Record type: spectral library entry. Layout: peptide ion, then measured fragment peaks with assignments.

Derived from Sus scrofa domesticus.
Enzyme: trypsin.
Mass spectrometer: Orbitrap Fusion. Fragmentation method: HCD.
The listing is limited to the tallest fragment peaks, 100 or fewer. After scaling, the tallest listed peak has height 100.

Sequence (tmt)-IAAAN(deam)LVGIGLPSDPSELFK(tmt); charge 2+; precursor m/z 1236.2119
110.0712 <8>;
120.0806 <14> (imm F);
121.2148 <5>;
136.0755 <8>;
136.7020 <5>;
138.0546 <76>;
144.0652 <8>;
149.4300 <7>;
149.5208 <8>;
149.5298 <11>;
149.5390 <21>;
149.5486 <25>;
149.5593 <53>;
149.5696 <24>;
149.5788 <14>;
149.5878 <9>;
149.5978 <9>;
149.6053 <9>;
149.6330 <7>;
155.0697 <12>;
158.4003 <6>;
164.6615 <7>;
168.0653 <18>;
169.1337 <8>;
173.1492 <9>;
173.4949 <19>;
175.1186 <12>;
183.1487 <7>;
185.0911 <9>;
186.0759 <20>;
204.0859 <29>;
217.2637 <8>;
220.6057 <7>;
225.6544 <8>;
226.1193 <9>;
230.1697 <100> (intact tag);
248.1807 <23>;
315.2594 <18> (a1);
343.2535 <32> (b1);
359.2126 <18>;
372.5209 <8>;
376.2752 <64> (y1);
414.2920 <23> (b2);
441.8327 <8>;
477.3239 <9>;
485.3284 <22> (b3);
523.3438 <21> (y2);
529.3151 <11>;
537.2579 <13>;
556.3654 <24> (b4);
610.7474 <8>;
671.3915 <75> (b5);
683.1220 <8>;
707.8961 <8>;
729.7224 <7>;
749.3447 <8>;
775.0881 <11>;
784.4774 <25> (b6);
883.5417 <18> (b7);
919.5218 <8>;
921.9809 <10>;
940.5570 <17> (b8);
949.5522 <70> (y6);
963.5801 <11>;
963.6904 <11>;
1053.6492 <15> (b9);
1186.6201 <10>;
1219.4360 <9>;
1249.6664 <13>;
1358.7479 <8>;
1425.4438 <8>;
1539.6260 <9>;
1592.7859 <19>;
1593.0333 <15>
Probability: 99%